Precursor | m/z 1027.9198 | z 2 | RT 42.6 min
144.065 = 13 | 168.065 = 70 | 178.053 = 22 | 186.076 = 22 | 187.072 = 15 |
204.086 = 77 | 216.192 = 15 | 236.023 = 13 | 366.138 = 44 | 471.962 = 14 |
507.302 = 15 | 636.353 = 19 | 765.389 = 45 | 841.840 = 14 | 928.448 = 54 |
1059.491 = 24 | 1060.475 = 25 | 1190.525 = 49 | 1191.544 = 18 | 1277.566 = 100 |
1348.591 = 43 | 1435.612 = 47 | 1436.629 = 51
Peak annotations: 1277.566 y(10), 928.448 y(7), 1190.525 y(9), 1435.612 y(12), 765.389 y(6), 1348.591 y(11), 1059.491 y(8), 636.353 y(5), 507.302 y(4), 187.072 b(2), 841.840 y(14)++
Match: ADGESC(cam)SASMMYQ(deam)EGKFR
P(correct): 98%
Mods: carbamidomethylation on C6 and deamidation on Q13
Elemental formula: C83H127N23O32S3
Theoretical neutral mass: 2053.8180 Da
Precursor mass error: +3.4 ppm
Matched intensity: 53%
From protein: Antithrombin-III (SERPINC1, P01008)
Protein positions: 274-291
Protein's organism: Homo sapiens
Measured neutral mass: 2053.825 Da
Residues the ladder does not order: A1-D2, G3-E4, S5-C6, G15-R18

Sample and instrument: Species sampled: Homo sapiens. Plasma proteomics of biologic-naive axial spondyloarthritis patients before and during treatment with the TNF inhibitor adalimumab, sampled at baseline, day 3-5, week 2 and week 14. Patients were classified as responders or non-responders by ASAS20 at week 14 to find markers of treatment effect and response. Enzyme: trypsin. Spectra were acquired on Q Exactive HF.